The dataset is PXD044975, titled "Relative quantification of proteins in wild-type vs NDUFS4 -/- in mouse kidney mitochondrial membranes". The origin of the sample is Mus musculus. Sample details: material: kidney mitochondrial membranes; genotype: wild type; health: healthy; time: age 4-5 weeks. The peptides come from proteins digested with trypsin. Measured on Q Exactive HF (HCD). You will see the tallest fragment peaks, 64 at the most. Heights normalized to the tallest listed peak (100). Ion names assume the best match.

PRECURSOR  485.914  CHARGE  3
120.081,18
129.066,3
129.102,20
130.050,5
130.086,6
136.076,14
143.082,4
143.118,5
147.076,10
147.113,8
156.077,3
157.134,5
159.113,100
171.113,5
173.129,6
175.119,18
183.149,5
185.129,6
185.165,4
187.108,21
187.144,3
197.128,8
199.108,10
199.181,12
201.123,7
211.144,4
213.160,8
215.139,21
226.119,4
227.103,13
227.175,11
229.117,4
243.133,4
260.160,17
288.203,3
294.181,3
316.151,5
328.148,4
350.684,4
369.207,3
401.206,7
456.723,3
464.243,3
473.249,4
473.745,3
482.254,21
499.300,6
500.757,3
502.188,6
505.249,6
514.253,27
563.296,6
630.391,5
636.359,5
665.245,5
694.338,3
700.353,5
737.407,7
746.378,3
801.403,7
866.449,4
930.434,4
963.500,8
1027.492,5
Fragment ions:
175.119: y1 +R
288.203: y2 +L
563.296: y4 +QM[Oxidation]
700.353: y5 +H
350.684: y5++
801.403: y6 +T
401.206: y6++
1027.492: y8 +PE
514.253: y8++
187.108: b2 +SV
316.151: b3 +E
499.300: y4-CH4SO
636.359: y5-CH4SO
737.407: y6-CH4SO
369.207: y6-CH4SO++
866.449: y7-CH4SO
456.723: y7-H2O++
963.500: y8-CH4SO
482.254: y8-CH4SO++
505.249: y8-H2O++
159.113: a2
328.148: int(PET)
Potential peptides:
1) SVELPETHQM[Oxidation]LR	confident, 99%
Modifications: oxidation on M10; Calculated monoisotopic mass: 1454.7188 Da; Explained intensity: 48%; Bonds covered: 8 of 11; Protein's organism: Mus musculus; Stretches of unproven order: S1-V2, P5-E6, Q9-M10